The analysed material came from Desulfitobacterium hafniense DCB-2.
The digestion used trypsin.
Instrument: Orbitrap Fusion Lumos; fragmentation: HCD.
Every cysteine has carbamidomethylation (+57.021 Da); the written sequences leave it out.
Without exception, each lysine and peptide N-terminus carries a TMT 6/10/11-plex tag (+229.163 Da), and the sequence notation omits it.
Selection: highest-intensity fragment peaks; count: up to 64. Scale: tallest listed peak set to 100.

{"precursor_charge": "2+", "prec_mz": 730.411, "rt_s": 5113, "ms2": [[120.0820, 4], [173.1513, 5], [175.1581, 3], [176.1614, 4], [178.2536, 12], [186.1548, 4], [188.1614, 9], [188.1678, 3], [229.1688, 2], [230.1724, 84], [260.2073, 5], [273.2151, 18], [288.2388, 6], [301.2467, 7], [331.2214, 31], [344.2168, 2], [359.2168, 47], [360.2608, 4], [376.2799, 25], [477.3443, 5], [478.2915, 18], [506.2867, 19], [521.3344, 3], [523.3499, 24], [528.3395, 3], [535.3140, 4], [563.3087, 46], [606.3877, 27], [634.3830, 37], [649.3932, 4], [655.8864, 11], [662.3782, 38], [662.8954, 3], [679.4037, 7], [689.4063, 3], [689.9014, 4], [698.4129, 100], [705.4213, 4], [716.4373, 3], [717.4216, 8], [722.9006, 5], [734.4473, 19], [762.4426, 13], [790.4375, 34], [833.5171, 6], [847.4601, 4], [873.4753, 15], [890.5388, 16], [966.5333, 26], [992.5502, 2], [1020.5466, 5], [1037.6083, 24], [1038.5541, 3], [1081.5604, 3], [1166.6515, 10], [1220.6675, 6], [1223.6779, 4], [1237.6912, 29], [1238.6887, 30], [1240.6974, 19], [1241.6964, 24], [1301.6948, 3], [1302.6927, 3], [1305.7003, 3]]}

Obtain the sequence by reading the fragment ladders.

The neutral mass of the precursor (m/z 730.411, 2+) is 1458.807 Da.

b ions in order from the N-terminus, measured from a proton (1.007):
b1 359.2168: +358.2095 = E with the terminal +229.16
b2 506.2867: +147.0699 = F
b3 563.3087: +57.0220 = G
b4 662.3782: +99.0695 = V
b5 790.4375: +128.0593 = Q
Difference between MH+ less water and the last b ion: 651.37 = a stretch that the mass alone does not identify

What the steps support is EFGVQ[gap 651.37]; they leave the rest open.

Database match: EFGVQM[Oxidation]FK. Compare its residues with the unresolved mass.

The gap of 651.37 is M[Oxidation]FK[TMT6plex], calculated 651.362.
Whole peptide: calculated 1458.795 Da, measured 1458.807.

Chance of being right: 0.99
Ion assignments: 120.0820 immonium F; 230.1724 intact tag; 331.2214 a1; 359.2168 b1; 376.2799 y1; 478.2915 a2; 506.2867 b2; 523.3499 y2; 535.3140 a3; 563.3087 b3; 606.3877 y3-CH4SO; 634.3830 a4; 662.3782 b4; 698.4129 prec-CH4SO^2; 734.4473 y4-CH4SO; 762.4426 a5; 790.4375 b5; 833.5171 y5-CH4SO; 873.4753 b6-CH4SO; 890.5388 y6-CH4SO; 1020.5466 b7-CH4SO; 1037.6083 y7-CH4SO